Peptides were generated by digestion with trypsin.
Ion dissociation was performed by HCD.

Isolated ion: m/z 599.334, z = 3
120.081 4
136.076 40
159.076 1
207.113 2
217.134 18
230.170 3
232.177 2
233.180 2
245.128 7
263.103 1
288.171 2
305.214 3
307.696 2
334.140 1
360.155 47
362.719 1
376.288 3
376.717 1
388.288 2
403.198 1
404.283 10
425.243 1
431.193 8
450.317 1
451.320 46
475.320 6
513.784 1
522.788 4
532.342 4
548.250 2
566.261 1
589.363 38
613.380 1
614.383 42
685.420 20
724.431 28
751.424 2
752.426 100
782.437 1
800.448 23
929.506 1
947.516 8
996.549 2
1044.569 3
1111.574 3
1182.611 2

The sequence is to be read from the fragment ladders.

The precursor's neutral mass is 1794.980 Da, given m/z 599.334 and charge 3+.

y series, C-terminal residue first, counted from water plus a proton (19.018):
y1 451.320: +432.302 = K(+304.21)
y2 614.383: +163.063 = Y
y3 685.420: +71.037 = A
y4 800.448: +115.028 = D
y5 947.516: +147.068 = F
y6 1044.569: +97.053 = P
Interval from the last y ion to the full peptide (MH+): 751.42 = an unassigned stretch

b series, N-terminal end first, starting from the mass of a proton (1.007):
b1 404.283: +403.276 = V with the terminal +304.21
b2 475.320: +71.037 = A
b3 532.342: +57.022 = G
b4 589.363: +57.021 = G
b5 752.426: +163.063 = Y
b7 996.549: +244.123 = a gap that could be F + P, or L/I + M
b8 1111.574: +115.025 = D
b9 1182.611: +71.037 = A
Beyond the last b ion, up to the whole peptide (MH+, less water): 595.37 = a gap that could be K(+304.21) + Y

The assignment is [TMTpro]-VAGGYPFDAYK[TMTpro], and calculation gives its mass as 1794.980 Da.

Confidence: confident
Fragment ions:
* 752.426 = b_5
* 360.155 = internal PFD
* 451.320 = y_1
* 614.383 = y_2
* 136.076 = Y immonium
* 589.363 = b_4
* 724.431 = a_5
* 800.448 = y_4
* 685.420 = y_3
* 217.134 = internal PF-CO
* 404.283 = b_1
* 431.193 = internal PFDA
* 947.516 = y_5
* 245.128 = internal PF
* 475.320 = b_2
* 532.342 = b_3
* 120.081 = F immonium
* 522.788 = y_6++
* 305.214 = cleaved tag
* 1111.574 = b_8
* 376.288 = a_1
* 1044.569 = y_6
* 1182.611 = b_9
* 307.696 = y_2++
* 996.549 = b_7
* 782.437 = y_4-H2O
* 513.784 = y_6-H2O++
* 334.140 = internal FDA
* 263.103 = internal FD
* 929.506 = y_5-H2O